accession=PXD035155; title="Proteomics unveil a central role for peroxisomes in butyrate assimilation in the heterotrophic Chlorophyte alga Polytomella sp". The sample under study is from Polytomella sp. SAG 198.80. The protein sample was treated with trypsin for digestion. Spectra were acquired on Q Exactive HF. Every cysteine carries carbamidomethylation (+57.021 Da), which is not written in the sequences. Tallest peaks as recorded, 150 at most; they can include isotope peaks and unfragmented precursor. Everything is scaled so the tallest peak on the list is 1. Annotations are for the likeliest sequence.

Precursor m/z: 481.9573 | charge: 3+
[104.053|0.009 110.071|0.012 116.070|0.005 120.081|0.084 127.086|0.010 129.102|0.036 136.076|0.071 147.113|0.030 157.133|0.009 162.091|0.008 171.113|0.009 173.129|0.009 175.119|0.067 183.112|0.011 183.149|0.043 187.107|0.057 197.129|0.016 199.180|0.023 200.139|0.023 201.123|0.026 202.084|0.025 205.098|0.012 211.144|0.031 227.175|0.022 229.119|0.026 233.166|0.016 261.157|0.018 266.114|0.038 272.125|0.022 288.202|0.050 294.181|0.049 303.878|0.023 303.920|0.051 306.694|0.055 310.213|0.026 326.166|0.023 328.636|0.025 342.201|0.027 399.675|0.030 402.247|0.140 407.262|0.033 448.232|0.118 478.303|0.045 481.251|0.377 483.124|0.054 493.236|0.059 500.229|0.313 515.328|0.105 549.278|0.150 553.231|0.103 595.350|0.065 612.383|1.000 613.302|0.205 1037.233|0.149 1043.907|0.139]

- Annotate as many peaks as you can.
  175.119 y1 +R, 402.247 y3 +VQ, 515.328 y4 +I, 612.383 y5 +P, 306.694 y5++, 229.119 b2 +VE, 342.201 b3 +L, 595.350 y5-NH3, 201.123 a2, 183.149 int(LP-CO), 199.180 int(LL-CO), 211.144 int(LP), 227.175 int(LL), 310.213 int(PIV), 136.076 Imm-Y

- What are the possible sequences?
  VELLTYLPIVQR (very strong)

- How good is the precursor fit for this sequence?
  m/z calculated: 481.9572. Resulting error: +0.3 ppm.

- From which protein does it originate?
  ENTH domain-containing protein (PPAR00522_LOCUS11128, A0A7S0UXI3, Polytomella parva), residues 187 to 198.

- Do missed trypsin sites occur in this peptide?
  No, none.

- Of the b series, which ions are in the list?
  b2 and b3.